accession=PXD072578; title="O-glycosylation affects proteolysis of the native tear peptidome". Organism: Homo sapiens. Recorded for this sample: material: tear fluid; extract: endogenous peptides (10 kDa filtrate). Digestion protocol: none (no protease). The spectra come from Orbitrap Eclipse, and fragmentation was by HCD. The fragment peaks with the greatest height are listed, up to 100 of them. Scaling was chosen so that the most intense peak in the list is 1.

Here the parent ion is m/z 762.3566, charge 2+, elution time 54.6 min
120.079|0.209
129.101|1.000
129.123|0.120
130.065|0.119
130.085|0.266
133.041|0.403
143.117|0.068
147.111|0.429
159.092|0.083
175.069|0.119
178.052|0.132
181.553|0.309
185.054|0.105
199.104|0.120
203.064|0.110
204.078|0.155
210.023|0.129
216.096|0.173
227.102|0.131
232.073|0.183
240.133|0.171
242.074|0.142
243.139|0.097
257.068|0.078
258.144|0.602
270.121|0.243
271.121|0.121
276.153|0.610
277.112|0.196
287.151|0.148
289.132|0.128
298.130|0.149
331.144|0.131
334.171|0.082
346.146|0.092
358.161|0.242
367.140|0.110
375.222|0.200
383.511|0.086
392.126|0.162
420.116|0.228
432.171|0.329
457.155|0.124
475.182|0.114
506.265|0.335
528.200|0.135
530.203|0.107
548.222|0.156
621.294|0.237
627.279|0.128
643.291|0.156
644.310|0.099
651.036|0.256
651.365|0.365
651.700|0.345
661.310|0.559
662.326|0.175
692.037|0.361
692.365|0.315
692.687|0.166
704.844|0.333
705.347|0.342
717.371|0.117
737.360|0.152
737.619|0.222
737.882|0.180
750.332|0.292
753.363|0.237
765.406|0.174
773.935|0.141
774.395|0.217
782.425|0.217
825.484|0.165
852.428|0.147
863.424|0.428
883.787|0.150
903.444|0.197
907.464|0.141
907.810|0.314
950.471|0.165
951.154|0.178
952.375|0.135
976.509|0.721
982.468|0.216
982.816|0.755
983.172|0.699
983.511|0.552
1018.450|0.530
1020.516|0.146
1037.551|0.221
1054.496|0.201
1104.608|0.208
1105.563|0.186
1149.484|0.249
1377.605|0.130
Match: DSGC(cam)KLLEDMVEK
Conf.: 0.99
Formula: C62H106N16O24S2 | Monoisotopic mass: 1522.7007 Da | Error: -1.4 ppm | Matched intensity: 43% | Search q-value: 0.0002 | Protein match: Mammaglobin-B (SCGB2A1, O75556) | Organism: Homo sapiens | Neutral mass: 1522.699 Da | Stretches of unproven order: G3-C4
Ion assignments: y1-H2O = 129.101, y1-NH3 = 130.085, y1 = 147.111, a2 = 175.069, b2-H2O = 185.054, b2 = 203.064, b3-H2O = 242.074, y2-H2O = 258.144, y2 = 276.153, internal-DMV = 346.146, internal-LED = 358.161, y3 = 375.222, a4 = 392.126, b4 = 420.116, y4 = 506.265, b5-H2O = 530.203, b5 = 548.222, y5 = 621.294, b6-H2O = 643.291, b6 = 661.310, y12^2+ = 704.844, y12^2+ isotope = 705.347, y6 = 750.332, precursor-H2O^2+ = 753.363, b7 = 774.395, y7 = 863.424, y8 = 976.509, b9 = 1018.450, y9 = 1104.608, b10 = 1149.484, b12 = 1377.605